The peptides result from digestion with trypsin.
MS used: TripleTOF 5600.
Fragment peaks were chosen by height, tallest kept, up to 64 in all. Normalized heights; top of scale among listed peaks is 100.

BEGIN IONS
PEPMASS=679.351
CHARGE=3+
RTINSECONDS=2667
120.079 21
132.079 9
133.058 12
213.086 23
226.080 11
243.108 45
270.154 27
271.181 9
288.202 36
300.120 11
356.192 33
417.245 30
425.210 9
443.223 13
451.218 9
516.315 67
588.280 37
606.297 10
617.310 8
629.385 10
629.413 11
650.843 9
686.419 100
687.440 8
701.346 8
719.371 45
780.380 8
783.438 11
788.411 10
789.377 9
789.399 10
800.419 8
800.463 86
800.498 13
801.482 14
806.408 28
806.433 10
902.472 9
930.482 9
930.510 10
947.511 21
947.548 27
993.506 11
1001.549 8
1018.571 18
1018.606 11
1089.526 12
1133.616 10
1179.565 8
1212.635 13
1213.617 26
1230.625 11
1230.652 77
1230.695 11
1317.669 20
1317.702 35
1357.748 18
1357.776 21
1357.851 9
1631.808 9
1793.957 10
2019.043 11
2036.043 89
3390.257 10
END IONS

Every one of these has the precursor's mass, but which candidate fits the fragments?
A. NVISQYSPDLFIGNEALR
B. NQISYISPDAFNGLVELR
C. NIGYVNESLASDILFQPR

B fits best.

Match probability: 99%
Labelled peaks:
120.08 immonium F
213.09 PD internal
226.08 b2-17
243.11 b2
271.18 y2-17
288.20 y2
300.12 SPD internal
356.19 b3
417.25 y3
425.21 b4-18
443.22 b4
451.22 SYIS internal
516.32 y4
588.28 b5-18
606.30 b5
650.84 y12-17^2
686.42 y6
719.37 b6
783.44 y7-17
788.41 y14-18^2
789.38 b7-17
800.46 y7
806.41 b7
930.51 y8-17
947.55 y8
1001.55 y9-17
1018.57 y9
1089.53 b10
1133.62 y10
1212.64 y11-18
1213.62 y11-17
1230.65 y11
1317.67 y12
1793.96 y16
2036.04 prec